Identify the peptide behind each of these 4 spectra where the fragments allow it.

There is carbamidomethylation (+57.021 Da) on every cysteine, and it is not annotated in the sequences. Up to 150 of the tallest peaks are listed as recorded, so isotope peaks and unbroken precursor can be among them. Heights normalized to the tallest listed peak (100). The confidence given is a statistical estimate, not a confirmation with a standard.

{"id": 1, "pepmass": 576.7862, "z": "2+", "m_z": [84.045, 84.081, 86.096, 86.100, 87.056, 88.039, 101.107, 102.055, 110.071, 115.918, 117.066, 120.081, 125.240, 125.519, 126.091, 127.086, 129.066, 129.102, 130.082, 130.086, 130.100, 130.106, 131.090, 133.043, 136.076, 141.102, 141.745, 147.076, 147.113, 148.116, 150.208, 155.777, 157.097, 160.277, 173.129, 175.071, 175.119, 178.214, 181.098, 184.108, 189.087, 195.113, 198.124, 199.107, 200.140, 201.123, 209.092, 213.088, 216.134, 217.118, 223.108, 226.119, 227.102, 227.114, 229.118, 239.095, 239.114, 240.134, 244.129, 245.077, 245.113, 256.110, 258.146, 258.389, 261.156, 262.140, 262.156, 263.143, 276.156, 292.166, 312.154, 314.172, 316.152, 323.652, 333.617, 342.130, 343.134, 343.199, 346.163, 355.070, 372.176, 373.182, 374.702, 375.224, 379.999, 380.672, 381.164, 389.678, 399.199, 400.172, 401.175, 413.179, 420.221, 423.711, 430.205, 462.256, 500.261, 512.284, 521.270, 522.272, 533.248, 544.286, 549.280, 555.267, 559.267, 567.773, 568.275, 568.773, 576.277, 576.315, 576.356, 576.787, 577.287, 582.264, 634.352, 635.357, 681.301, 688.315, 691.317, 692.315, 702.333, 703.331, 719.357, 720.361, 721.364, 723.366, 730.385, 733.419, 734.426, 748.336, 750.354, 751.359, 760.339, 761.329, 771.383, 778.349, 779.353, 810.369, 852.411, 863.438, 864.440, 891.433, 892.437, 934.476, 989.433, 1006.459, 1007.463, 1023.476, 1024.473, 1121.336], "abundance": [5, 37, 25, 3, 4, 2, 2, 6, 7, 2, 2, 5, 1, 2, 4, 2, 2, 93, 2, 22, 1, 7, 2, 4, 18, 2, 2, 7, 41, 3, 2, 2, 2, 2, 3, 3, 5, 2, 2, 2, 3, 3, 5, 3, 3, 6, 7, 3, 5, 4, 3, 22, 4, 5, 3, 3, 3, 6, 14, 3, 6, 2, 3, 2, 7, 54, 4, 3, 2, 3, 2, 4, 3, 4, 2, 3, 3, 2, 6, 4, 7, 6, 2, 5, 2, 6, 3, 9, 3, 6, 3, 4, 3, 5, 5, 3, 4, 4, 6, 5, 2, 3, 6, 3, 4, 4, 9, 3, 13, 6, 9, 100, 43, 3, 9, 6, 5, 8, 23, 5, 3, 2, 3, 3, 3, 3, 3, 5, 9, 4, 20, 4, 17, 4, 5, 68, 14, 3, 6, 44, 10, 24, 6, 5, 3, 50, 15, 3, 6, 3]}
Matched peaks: 576.79 = precursor^2, 129.10 = y1-18, 778.35 = b7, 262.14 = y2, 1006.46 = b9, 863.44 = a8, 577.29 = precursor^2 13C, 147.11 = y1, 84.08 = imm. K-17, 86.10 = imm. L/I, 891.43 = b8, 691.32 = b6, 130.09 = y1-17, 750.35 = a7, 760.34 = b7-18, 1007.46 = b9 13C, 779.35 = b7 13C, 244.13 = y2-18, 864.44 = a8 13C, 568.28 = precursor-17^2, 389.68 = b7^2, 380.67 = b7-18^2, 346.16 = b6^2, 892.44 = b8 13C, 245.11 = y2-17, 102.06 = a1, 201.12 = int SL, 692.32 = b6 13C, 120.08 = imm. F, 375.22 = y3, 559.27 = b5-18, 567.77 = precursor-18^2, 751.36 = a7 13C, 761.33 = b7-17, 87.06 = imm. N, 173.13 = int SL-28, 229.12 = int LN(+0.98), 462.26 = y4, 1023.48 = y9, 568.77 = precursor-17^2 13C, 245.08 = b2, 989.43 = b9-17, 148.12 = y1 13C, 381.16 = b7-17^2, 316.15 = int SLN(+0.98), 263.14 = y2 13C, 101.11 = imm. K, 131.09 = y1-17 13C
Likeliest peptide: (+42.01)-SN(+0.98)FKGNSLN(+0.98)K (high) or (+42.01)-SNFKGN(+0.98)SLN(+0.98)K (very low)
The peaks do not settle the modification site.
Molecular formula: C49H77N13O19
Error: +10.4 ppm
Precursor neutral mass: 1151.558 Da

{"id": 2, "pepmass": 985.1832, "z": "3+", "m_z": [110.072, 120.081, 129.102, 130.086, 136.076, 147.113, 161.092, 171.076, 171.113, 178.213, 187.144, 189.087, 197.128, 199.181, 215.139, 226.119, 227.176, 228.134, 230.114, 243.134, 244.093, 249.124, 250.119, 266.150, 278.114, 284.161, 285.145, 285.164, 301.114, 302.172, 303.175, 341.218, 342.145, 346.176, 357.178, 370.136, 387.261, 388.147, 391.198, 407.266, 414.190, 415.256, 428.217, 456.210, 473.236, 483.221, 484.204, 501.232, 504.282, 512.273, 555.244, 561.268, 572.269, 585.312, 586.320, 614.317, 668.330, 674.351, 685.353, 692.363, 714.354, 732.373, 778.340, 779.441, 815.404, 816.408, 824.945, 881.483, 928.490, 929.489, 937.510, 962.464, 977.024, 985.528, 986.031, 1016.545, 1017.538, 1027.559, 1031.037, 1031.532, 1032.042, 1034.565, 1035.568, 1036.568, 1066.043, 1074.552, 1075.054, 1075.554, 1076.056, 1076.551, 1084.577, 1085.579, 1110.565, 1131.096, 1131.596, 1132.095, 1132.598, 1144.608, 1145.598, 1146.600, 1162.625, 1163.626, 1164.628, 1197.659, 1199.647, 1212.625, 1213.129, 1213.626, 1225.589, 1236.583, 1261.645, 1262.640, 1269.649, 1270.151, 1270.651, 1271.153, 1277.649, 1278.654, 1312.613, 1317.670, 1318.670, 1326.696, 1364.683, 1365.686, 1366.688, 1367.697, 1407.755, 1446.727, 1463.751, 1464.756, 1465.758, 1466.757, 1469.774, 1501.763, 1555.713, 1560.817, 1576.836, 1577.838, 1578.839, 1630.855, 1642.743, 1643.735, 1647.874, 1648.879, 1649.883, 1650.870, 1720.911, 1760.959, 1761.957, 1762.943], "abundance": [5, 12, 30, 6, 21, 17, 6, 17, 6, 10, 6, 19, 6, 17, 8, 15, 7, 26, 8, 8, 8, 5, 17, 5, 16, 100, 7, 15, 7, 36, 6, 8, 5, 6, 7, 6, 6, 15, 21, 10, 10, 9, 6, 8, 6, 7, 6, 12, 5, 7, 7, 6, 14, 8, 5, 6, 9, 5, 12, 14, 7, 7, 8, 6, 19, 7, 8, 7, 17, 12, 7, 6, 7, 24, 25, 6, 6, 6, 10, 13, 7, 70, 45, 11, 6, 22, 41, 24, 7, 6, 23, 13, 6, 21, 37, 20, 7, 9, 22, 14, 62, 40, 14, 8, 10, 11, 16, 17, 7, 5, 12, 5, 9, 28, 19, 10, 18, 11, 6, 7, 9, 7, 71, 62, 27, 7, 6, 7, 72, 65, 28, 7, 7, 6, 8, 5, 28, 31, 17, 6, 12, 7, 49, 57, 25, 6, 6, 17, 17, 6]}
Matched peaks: 284.16 = b3-18, 1463.75 = y13, 1364.68 = y12, 1034.57 = y9, 1464.76 = y13 13C, 1365.69 = y12 13C, 1162.63 = y10, 1648.88 = y15 13C, 1647.87 = y15, 1035.57 = y9 13C, 1075.05 = y20^2 13C, 1163.63 = y10 13C, 1131.60 = y21^2 13C, 302.17 = b3, 1577.84 = y14 13C, 129.10 = y1-18, 1576.84 = y14, 1465.76 = y13 13C2, 1270.15 = y23^2 13C, 1366.69 = y12 13C2, 228.13 = int IN, 1649.88 = y15 13C2, 1075.55 = y20^2 13C2, 1074.55 = y20^2, 1145.60 = y10-17, 1131.10 = y21^2, 391.20 = int INY, 136.08 = imm. Y, 1132.10 = y21^2 13C2, 1270.65 = y23^2 13C2, 189.09 = b2, 1277.65 = y11, 171.08 = b2-18, 1761.96 = y16 13C, 1213.63 = y22^2 13C2, 1578.84 = y14 13C2, 250.12 = int NY-28, 1760.96 = y16, 199.18 = int LI-28, 147.11 = y1, 1213.13 = y22^2 13C, 278.11 = int NY, 388.15 = int SGNE, 226.12 = int QP, 285.16 = b3-18 13C, 1146.60 = y10-17 13C, 692.36 = b6, 1164.63 = y10 13C2, 1031.53 = y19^2 13C, 120.08 = imm. F, 1278.65 = y11 13C, 1036.57 = y9 13C2, 1212.63 = y22^2, 1031.04 = y19^2, 1271.15 = y23^2 13C3, 407.27 = y3, 1269.65 = y23^2, 1144.61 = y10-18, 415.26 = b4, 244.09 = int NE, 243.13 = int EI, 341.22 = int LIN, 215.14 = int TL, 1076.06 = y20^2 13C3, 1466.76 = y13 13C3, 732.37 = y13^2, 301.11 = int GNE, 1317.67 = y24-17^2, 512.27 = b5-17, 1446.73 = y13-17, 1132.60 = y21^2 13C3, 227.18 = int LI, 1367.70 = y12 13C3, 937.51 = y8, 1032.04 = y19^2 13C2, 357.18 = int NEI, 130.09 = y1-17, 1066.04 = y20-17^2, 387.26 = a4, 187.14 = int TL-28, 161.09 = a2, 1016.55 = y9-18, 428.22 = int NEIA, 197.13 = int TL-18, 1762.94 = y16 13C2, 779.44 = y6, 1650.87 = y15 13C3, 303.18 = b3 13C, 1630.86 = y15-17, 1017.54 = y9-18 13C, 674.35 = b6-18, 504.28 = y4-18
Likeliest peptide: STLINYLSGNEIAIVSDQPGTTRDFIK via the M+1 peak (high)
Molecular formula: C130H210N34O44
Precursor neutral mass: 2952.528 Da (M+1 peak)

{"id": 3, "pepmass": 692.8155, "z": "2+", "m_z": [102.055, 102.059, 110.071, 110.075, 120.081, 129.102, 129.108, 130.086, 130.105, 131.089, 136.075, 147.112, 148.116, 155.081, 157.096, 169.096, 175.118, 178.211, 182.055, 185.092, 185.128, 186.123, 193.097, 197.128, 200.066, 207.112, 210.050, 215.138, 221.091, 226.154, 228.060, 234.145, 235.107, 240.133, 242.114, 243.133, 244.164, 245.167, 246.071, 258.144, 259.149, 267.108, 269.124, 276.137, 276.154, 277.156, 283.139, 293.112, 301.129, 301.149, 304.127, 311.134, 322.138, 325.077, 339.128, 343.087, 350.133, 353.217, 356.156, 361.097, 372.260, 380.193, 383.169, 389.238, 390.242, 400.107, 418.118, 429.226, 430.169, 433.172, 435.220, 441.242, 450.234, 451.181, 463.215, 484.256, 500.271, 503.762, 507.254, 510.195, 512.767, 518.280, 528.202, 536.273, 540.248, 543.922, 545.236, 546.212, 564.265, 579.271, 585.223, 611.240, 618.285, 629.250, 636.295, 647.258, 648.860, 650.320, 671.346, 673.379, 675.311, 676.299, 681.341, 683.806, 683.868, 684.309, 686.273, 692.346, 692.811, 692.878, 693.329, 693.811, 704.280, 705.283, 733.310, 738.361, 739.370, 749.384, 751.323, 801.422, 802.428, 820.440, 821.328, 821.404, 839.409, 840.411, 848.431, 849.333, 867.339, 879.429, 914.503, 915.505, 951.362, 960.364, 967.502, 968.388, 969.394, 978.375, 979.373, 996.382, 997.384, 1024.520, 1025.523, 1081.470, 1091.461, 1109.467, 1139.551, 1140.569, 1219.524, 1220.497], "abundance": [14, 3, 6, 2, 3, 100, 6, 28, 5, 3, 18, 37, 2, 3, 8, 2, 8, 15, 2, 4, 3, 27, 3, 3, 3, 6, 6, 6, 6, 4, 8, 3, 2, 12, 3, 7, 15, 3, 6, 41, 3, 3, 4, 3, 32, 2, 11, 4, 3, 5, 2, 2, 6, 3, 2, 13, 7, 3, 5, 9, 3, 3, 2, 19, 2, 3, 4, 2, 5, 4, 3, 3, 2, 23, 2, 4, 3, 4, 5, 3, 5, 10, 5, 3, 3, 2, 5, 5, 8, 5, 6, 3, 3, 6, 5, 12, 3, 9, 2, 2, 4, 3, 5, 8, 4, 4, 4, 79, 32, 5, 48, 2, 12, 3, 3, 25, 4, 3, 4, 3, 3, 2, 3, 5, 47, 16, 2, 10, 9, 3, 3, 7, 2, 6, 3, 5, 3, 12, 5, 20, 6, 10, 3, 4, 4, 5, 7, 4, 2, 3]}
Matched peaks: 129.10 = y1-18, 258.14 = y2-18, 147.11 = y1, 692.81 = precursor^2, 276.15 = y2, 130.09 = y1-17, 996.38 = b7, 389.24 = y3, 102.06 = imm. E, 978.38 = b7-18, 849.33 = b6-18, 518.28 = y4, 867.34 = b6, 683.81 = precursor-18^2, 997.38 = b7 13C, 968.39 = a7, 979.37 = b7-18 13C, 430.17 = b3, 1109.47 = b8, 130.11 = y1-18 13C, 1081.47 = a8, 684.31 = precursor-18^2 13C, 1091.46 = b8-18, 500.27 = y4-18, 131.09 = y1-17 13C, 611.24 = b9-17^2, 969.39 = a7 13C, 1220.50 = b9-18, 259.15 = y2-18 13C, 390.24 = y3 13C, 277.16 = y2 13C, 148.12 = y1 13C
Likeliest peptide: (+42.01)-LCNT(+79.97)QKELEK (very high)
Molecular formula: C54H94N15O23PS
Error: +4.3 ppm
Precursor neutral mass: 1383.616 Da

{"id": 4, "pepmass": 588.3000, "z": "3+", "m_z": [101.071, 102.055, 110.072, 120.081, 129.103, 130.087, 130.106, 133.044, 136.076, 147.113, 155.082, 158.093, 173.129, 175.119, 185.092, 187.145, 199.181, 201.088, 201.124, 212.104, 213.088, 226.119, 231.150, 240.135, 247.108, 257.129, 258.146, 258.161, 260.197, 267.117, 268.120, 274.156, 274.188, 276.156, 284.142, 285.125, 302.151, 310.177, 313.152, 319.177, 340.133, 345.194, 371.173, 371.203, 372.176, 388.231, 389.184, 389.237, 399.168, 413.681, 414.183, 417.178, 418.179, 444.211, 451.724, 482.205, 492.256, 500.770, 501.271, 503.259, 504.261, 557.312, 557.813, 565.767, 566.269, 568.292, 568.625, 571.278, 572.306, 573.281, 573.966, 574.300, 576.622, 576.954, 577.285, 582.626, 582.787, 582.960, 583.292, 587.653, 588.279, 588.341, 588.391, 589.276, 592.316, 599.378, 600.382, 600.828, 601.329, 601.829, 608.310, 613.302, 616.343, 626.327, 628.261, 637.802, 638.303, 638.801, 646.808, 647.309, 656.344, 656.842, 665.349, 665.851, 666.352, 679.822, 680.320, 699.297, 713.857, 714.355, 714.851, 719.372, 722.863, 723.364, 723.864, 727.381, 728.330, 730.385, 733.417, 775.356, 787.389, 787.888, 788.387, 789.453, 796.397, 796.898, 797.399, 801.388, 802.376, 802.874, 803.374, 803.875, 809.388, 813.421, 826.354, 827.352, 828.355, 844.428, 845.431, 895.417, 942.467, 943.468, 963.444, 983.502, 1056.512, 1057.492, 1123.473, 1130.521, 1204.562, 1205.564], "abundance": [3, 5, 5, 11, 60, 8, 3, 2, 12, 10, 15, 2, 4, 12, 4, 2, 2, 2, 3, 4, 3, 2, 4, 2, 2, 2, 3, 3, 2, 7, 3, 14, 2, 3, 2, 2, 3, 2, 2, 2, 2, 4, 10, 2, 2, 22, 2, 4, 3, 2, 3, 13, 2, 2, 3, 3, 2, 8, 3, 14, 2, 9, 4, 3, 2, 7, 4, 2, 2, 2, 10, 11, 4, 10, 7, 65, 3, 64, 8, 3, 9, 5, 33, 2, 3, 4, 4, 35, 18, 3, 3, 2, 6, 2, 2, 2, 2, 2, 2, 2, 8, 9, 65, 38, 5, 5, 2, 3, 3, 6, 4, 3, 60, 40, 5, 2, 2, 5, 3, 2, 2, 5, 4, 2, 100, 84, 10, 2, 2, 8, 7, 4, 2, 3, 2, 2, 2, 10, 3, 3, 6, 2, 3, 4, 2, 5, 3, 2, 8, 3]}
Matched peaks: none
Likeliest peptide: no peptide assigned
Precursor neutral mass: 1761.878 Da

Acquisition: The analysed material came from Borreliella burgdorferi. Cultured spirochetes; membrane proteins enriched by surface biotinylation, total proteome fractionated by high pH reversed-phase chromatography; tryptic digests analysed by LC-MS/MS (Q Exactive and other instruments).